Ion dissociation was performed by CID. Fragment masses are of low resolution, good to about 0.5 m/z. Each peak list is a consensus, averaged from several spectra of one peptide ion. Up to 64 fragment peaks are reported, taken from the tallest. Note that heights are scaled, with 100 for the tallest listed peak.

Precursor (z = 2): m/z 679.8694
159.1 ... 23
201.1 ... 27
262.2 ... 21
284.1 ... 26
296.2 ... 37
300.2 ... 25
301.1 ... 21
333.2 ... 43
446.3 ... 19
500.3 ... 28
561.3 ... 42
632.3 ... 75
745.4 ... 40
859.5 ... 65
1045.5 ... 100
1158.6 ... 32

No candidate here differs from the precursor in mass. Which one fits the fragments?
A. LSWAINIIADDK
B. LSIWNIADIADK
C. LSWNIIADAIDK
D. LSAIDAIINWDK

Selected: B, LSIWNIADIADK. For the b and y ions, the match counts are 4 for A, 11 for B, 7 for C and 5 for D.

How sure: 99%
Labelled peaks: 1045.5 y9 | 632.3 y6 | 859.5 y8 | 333.2 y3 | 561.3 y5 | 745.4 y7 | 296.2 b3-H2O | 1158.6 y10 | 500.3 b4 | 201.1 b2 | 159.1 immonium W | 262.2 y2 | 446.3 y4